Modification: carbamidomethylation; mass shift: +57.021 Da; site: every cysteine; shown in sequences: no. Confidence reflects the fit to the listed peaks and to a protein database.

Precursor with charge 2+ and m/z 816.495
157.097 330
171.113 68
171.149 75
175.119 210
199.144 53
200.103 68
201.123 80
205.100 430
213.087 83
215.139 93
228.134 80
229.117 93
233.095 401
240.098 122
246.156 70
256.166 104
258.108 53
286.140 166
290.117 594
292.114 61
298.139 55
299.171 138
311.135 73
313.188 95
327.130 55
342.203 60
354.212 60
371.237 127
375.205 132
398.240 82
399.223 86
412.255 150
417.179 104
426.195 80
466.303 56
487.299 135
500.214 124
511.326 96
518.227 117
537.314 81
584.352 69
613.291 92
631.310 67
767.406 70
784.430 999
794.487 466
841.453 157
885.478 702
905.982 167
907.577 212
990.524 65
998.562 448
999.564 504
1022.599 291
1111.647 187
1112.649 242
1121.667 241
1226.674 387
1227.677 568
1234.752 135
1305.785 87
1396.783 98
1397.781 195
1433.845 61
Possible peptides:
* VVGAALVDLPGAVVPVR (0.99)
PTMs: none | Monoisotopic mass: 1630.9770 Da | Cleavages seen: 10 of 16 | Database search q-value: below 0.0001 | Species: Ruegeria pomeroyi
Identified fragments:
157.097 330 unknown
171.113 68 unknown
171.149 75 a2
175.119 210 y1
199.144 53 b2
200.103 68 unknown
201.123 80 unknown
205.100 430 unknown
213.087 83 unknown
215.139 93 unknown
228.134 80 unknown
229.117 93 unknown
233.095 401 unknown
240.098 122 unknown
246.156 70 unknown
256.166 104 b3
258.108 53 unknown
286.140 166 unknown
290.117 594 unknown
292.114 61 unknown
298.139 55 unknown
299.171 138 unknown
311.135 73 unknown
313.188 95 unknown
327.130 55 unknown
342.203 60 unknown
354.212 60 y3-NH3
371.237 127 y3
375.205 132 unknown
398.240 82 b5
399.223 86 unknown
412.255 150 unknown
417.179 104 unknown
426.195 80 unknown
466.303 56 unknown
487.299 135 unknown
500.214 124 unknown
511.326 96 b6
518.227 117 unknown
537.314 81 unknown
584.352 69 unknown
613.291 92 unknown
631.310 67 unknown
767.406 70 unknown
784.430 999 unknown
794.487 466 y8
841.453 157 unknown
885.478 702 unknown
905.982 167 unknown
907.577 212 y9
990.524 65 unknown
998.562 448 unknown
999.564 504 unknown
1022.599 291 y10
1111.647 187 unknown
1112.649 242 unknown
1121.667 241 y11
1226.674 387 unknown
1227.677 568 unknown
1234.752 135 y12
1305.785 87 y13
1396.783 98 unknown
1397.781 195 unknown
1433.845 61 y15

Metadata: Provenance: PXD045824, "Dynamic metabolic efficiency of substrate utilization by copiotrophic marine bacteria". The study's record names Alteromonas macleodii and Ruegeria pomeroyi DSS-3. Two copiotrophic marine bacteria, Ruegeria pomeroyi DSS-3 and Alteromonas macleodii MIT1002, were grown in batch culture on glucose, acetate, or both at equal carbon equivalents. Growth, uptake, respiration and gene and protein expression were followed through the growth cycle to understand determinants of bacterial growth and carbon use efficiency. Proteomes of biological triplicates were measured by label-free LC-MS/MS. enzyme=trypsin. Run on Orbitrap Fusion.